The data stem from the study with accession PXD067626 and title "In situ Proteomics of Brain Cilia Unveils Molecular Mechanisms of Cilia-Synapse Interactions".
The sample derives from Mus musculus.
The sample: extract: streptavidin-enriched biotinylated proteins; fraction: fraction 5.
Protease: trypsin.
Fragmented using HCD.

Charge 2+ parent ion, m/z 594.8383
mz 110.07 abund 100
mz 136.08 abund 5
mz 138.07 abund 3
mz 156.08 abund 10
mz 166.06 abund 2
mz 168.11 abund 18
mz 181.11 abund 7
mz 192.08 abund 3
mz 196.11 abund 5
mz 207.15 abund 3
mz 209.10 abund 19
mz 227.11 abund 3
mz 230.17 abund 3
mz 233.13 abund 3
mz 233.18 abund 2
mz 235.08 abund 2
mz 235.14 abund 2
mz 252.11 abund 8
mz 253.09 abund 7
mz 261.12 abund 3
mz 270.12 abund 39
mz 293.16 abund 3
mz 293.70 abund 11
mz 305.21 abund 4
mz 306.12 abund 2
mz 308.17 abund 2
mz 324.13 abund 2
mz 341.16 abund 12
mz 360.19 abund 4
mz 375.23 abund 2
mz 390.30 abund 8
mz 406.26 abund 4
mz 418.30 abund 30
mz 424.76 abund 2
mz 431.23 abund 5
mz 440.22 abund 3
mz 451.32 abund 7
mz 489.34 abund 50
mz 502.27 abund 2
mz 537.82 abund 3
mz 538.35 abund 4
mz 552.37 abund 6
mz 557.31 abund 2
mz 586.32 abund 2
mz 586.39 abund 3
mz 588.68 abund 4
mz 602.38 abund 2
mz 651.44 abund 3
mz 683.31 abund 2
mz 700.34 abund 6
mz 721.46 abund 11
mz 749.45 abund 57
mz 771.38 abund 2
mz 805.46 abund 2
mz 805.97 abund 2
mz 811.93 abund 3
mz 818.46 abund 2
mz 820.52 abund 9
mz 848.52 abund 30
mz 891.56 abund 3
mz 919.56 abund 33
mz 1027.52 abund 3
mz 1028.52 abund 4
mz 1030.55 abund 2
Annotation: 270.12 -> y2; 341.16 -> y3; 440.22 -> y4; 700.34 -> y6; 771.38 -> y7; 418.30 -> b1; 489.34 -> b2; 586.39 -> b3; 749.45 -> b4; 848.52 -> b5; 919.56 -> b6; 252.11 -> y2-H2O; 253.09 -> y2-NH3; 324.13 -> y3-NH3; 683.31 -> y6-NH3; 390.30 -> a1; 721.46 -> a4; 820.52 -> a5; 891.56 -> a6; 586.32 -> prec-NH3^2; 181.11 -> int AH-CO; 209.10 -> int AH; 233.13 -> int PY-CO; 261.12 -> int PY; 308.17 -> int VAH; 360.19 -> int PYV; 431.23 -> int APYV; 110.07 -> H immonium; 136.08 -> Y immonium; 305.21 -> intact tag
Suggested sequence: (tmtpro)-IAPYVAHN (99%)
Formula: C49[13C]7H86N12[15N]2O14 | Calculated monoisotopic mass: 1187.6623 Da | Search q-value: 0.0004 | Cleavage: one end was not made by the enzyme | Order not fixed by the main ion series: H7-N8